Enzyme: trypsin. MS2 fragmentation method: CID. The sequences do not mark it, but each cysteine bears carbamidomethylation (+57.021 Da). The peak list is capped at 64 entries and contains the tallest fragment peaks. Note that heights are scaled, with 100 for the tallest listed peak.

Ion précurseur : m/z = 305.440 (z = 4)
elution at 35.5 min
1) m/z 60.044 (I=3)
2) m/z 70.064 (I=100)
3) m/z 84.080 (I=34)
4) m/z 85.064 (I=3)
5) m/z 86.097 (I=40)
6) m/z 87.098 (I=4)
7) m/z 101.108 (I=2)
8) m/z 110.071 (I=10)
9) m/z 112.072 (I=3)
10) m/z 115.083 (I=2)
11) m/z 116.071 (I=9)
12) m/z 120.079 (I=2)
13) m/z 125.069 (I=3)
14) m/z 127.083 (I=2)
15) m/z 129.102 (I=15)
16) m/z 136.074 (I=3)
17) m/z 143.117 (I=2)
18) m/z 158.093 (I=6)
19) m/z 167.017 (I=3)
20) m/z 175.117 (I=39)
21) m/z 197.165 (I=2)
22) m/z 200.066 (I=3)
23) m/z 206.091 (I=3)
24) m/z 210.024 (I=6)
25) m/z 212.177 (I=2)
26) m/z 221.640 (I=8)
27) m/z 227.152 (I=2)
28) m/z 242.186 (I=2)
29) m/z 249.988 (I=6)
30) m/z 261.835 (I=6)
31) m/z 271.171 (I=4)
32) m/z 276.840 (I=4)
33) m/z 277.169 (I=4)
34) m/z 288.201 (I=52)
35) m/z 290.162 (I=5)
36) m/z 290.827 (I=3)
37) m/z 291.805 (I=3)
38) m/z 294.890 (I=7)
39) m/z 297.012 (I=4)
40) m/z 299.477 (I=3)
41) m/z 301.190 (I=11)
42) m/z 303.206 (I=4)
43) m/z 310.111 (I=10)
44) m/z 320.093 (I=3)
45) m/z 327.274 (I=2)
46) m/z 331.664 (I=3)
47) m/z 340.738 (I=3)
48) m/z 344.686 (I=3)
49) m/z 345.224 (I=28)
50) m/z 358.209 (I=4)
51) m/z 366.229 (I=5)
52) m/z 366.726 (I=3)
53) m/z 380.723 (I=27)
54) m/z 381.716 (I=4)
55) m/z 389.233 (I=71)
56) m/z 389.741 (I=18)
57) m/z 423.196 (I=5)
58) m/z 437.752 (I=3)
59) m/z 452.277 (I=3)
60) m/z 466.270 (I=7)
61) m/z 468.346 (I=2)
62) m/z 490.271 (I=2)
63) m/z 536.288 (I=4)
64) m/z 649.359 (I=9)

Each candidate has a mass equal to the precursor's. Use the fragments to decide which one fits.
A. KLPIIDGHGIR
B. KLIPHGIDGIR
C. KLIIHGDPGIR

Result: C, KLIIHGDPGIR. Matching the b and y ions to the spectrum gives 6 for A, 6 for B and 10 for C.

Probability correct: 99%
What each peak is: 70.064 [imm(P)], 84.080 [imm(K-NH3)], 86.097 [imm(L/I)], 101.108 [a1], 110.071 [imm(H)], 158.093 [y1-NH3], 175.117 [y1], 221.640 [y4^2], 242.186 [b2], 271.171 [y2-NH3], 288.201 [y2], 303.206 [b5^2], 310.111 [int HGD], 327.274 [a3], 345.224 [y3], 380.723 [b7-NH3^2], 389.233 [b7^2], 423.196 [int IHGD], 437.752 [b8^2], 466.270 [b9^2], 468.346 [b4]